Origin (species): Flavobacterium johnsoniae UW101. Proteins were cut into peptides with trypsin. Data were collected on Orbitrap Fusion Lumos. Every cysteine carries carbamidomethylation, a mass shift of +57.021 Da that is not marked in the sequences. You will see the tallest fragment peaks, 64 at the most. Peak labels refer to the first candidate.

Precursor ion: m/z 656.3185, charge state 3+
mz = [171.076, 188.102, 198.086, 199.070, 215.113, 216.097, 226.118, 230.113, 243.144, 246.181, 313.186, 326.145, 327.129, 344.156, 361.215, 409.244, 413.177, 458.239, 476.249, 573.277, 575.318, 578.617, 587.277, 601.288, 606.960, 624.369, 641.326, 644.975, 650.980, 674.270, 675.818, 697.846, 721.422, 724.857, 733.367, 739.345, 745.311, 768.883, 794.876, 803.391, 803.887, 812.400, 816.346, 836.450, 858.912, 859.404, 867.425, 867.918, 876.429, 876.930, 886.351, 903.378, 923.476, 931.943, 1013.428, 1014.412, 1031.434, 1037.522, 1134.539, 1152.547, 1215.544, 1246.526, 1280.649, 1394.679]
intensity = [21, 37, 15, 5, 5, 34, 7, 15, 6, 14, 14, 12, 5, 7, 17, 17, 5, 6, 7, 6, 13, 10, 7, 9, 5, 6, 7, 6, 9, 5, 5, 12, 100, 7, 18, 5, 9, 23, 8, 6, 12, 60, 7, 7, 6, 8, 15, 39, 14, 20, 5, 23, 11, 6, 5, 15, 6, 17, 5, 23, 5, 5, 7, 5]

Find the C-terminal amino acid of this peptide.
K, that is, lysine.

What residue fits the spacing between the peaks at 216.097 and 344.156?
They sit 128.059 apart, and that matches glutamine (Q) (residue mass 128.059).

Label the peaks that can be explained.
{"y(2) +VK": 246.181, "y(3) +Y": 409.244, "y(5) +SK": 624.369, "y(6) +P": 721.422, "y(6)^2+": 361.215, "y(7) +D": 836.450, "y(8) +S": 923.476, "y(9) +N": 1037.522, "y(10) +D": 1152.547, "y(11) +K": 1280.649, "y(12) +N": 1394.679, "y(12)^2+": 697.846, "y(13)^2+ +A": 733.367, "y(14)^2+ +A": 768.883, "y(15)^2+ +S": 812.400, "y(16)^2+ +Q": 876.429, "b(2) +NT": 216.097, "b(3) +Q": 344.156, "b(12)": 1246.526, "y(10)-18": 1134.539, "y(13)-17^2+": 724.857, "y(15)-18^2+": 803.391, "y(15)-17^2+": 803.887, "y(16)-18^2+": 867.425, "y(16)-17^2+": 867.918, "b(2)-18": 198.086, "b(2)-17": 199.070, "b(3)-18": 326.145, "b(3)-17": 327.129, "b(4)-18": 413.177, "a(2)": 188.102, "internal-TQ": 230.113, "internal-NK": 243.144, "internal-PSK": 313.186, "internal-PSKY": 476.249, "internal-PSKYV": 575.318, "y(16)^2+ isotope": 876.930}

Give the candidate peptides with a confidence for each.
NTQSAANKDNSDPSKYVK
Match confidence: almost certain, 99%

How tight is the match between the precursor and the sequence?
Theoretical m/z 656.3203; mass error -2.8 ppm.

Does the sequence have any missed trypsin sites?
Yes, 2; the enzyme did not cut after K8 and K15.